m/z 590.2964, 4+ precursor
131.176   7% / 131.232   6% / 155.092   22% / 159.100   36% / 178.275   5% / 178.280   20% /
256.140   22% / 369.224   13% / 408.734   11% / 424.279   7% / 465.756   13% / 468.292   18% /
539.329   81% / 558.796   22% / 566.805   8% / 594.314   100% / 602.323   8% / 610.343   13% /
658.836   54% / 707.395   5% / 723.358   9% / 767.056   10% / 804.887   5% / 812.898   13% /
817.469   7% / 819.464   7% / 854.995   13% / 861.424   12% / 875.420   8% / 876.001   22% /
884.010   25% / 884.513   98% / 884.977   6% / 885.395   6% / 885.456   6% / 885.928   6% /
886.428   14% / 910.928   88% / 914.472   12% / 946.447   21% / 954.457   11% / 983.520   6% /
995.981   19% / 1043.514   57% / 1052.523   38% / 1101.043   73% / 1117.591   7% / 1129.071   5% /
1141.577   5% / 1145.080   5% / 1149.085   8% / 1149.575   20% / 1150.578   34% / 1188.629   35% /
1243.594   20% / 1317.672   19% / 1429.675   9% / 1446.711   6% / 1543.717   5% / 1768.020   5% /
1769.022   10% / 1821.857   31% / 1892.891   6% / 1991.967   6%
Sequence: HTLVADPYEEAWNQM(ox)LLRR
Confidence: near certain, 99%
Modified residues: oxidation on M15; Chemical formula: C104H160N30O31S; Monoisotopic mass: 2357.1586 Da; Precursor mass error: -0.9 ppm; Intensity explained: 67%; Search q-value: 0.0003; From protein: Sodium/hydrogen exchanger 1 (Slc9a1, Q61165); Order not shown by the fragments: D6-P7, Q14-R18
Ions assigned:
ion	m/z
z(1)	159.100
z(6)²⁺	408.734
z(7)²⁺	465.756
z(8)²⁺	558.796
z(9)²⁺	594.314
z(10)²⁺	658.836
z(11)²⁺	723.358
z(12)²⁺	804.887
z(14)²⁺	910.928
z(15)²⁺	946.447
z(16)²⁺	995.981
z(17)²⁺	1052.523
c(1)	155.092
c(2)	256.140
c(3)	369.224
c(4)	468.292
c(5)	539.329
c(8)	914.472
c(9)	1043.514
c(11)	1243.594
c(12)	1429.675
c(13)	1543.717
c(18)²⁺	1101.043
z(6)+H	817.469
z(8)+H	1117.591
z(9)+H	1188.629
z(10)+H	1317.672
z(11)+H	1446.711
z(14)+H	1821.857
z(15)+H	1892.891
z(16)+H	1991.967

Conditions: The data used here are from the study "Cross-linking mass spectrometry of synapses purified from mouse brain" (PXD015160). The sample comes from Mus musculus. Recorded for this sample: material: hippocampal synaptosomes; treatment: DSSO cross-linking. The proteins were cleaved with trypsin. Data were collected with ETD fragmentation on LTQ Orbitrap.